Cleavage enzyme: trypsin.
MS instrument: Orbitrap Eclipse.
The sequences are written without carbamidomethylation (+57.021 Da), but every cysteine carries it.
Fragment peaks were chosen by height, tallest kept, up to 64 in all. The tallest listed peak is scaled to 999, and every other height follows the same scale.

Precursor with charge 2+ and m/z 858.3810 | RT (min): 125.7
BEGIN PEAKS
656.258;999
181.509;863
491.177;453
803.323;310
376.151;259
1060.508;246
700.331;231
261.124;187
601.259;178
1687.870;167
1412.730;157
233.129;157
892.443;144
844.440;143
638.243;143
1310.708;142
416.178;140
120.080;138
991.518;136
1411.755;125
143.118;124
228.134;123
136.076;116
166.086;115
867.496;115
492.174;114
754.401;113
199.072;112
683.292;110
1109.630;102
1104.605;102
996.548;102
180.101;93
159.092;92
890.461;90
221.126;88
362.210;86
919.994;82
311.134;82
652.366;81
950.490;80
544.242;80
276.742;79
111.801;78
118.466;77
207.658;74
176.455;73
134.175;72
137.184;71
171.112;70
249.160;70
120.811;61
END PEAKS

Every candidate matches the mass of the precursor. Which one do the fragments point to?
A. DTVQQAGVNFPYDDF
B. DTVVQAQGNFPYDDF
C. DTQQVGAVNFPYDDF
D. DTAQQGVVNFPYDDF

Candidate D. Matches (b and y ions) = 5 for A, 4 for B, 5 for C and 8 for D.

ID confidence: near certain, 99%
Assignments:
166.086 y1
656.258 y5
803.323 y6
416.178 b4
544.242 b5
601.259 b6
700.331 b7
1060.508 b10
638.243 y5-H2O
199.072 b2-H2O
683.292 b7-NH3
376.151 internal PYD
491.177 internal PYDD
120.080 immonium F
136.076 immonium Y